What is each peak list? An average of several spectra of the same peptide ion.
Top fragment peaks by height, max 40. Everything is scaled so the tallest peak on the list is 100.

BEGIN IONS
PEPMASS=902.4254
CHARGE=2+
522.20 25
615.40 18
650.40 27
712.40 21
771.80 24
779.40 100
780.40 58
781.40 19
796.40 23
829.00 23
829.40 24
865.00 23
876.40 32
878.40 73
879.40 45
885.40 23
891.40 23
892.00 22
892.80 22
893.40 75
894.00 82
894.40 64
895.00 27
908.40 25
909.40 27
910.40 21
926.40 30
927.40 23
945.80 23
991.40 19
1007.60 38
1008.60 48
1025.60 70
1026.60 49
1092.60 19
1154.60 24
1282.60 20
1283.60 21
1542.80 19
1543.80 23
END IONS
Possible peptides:
#1 YSAEFNTLVEQFLNE, 99%
Calculated monoisotopic mass: 1802.8363 Da
Stretches of unproven order: Y1-N6, F12-L13, N14-E15
Matched peaks:
522.20 → y4
650.40 → y5
712.40 → b6
779.40 → y6
780.40 → y6 iso1
796.40 → b7-NH3
878.40 → y7
879.40 → y7 iso1
893.40 → p-H2O(2+)
908.40 → b8-H2O
909.40 → b8-NH3
926.40 → b8
927.40 → b8 iso1
991.40 → y8
1007.60 → b9-H2O
1025.60 → b9
1026.60 → b9 iso1
1092.60 → y9
1154.60 → b10
1282.60 → b11
1542.80 → b13
1543.80 → b13 iso1

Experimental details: Species of origin: Danio rerio. Method used for fragmentation: CID. Fragment tolerance: 0.5 m/z.